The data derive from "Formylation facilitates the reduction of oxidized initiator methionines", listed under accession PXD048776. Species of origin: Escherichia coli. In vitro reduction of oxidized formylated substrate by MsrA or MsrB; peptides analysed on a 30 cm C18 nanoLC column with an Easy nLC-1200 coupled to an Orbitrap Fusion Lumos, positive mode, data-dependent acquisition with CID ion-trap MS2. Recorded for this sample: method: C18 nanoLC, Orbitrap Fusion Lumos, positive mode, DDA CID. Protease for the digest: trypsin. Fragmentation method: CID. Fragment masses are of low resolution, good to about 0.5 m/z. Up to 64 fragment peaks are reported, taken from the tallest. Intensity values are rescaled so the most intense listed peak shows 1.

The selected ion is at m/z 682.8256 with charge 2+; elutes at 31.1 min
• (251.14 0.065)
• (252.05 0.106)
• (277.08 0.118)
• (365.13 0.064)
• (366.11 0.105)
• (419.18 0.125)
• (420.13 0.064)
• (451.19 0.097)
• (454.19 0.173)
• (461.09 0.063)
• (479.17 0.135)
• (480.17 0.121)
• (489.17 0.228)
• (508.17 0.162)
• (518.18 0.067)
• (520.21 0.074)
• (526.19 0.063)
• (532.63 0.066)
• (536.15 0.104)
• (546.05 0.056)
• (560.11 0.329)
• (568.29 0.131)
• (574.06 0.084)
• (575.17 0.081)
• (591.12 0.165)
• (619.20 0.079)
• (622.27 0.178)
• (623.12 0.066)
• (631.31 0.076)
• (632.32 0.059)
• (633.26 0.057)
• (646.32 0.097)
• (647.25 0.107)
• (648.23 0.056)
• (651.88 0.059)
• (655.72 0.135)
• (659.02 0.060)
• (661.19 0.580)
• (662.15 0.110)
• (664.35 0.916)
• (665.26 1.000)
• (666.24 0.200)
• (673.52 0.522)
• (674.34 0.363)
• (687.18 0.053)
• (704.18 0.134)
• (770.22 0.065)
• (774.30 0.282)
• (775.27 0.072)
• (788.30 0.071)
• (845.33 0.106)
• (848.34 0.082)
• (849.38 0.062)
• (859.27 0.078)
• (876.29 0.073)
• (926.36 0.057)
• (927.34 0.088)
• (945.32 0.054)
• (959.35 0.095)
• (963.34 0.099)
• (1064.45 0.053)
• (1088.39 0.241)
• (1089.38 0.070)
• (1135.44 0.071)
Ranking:
1) IM[Dioxidation]ENALTANNNK (confidence 85%)
Explained intensity: 38%; Bond coverage: 7 of 11; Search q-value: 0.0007; Protein's organism: Escherichia coli; Order taken from the database: I1-M2, N9-K12
Ions assigned: y4 489.17, y5 560.11, y6 661.19, y7 774.30, y8 845.33, y9 959.35, y10 1088.39, b2 277.08, b4 520.21, b5 591.12, b6 704.18, b8 876.29, b5-17 574.06, b6-17 687.18, b7-17 788.30, b8-17 859.27, a8 848.34, p-18^2+ 673.52, y6 isotope 662.15, y7 isotope 775.27, y10 isotope 1089.38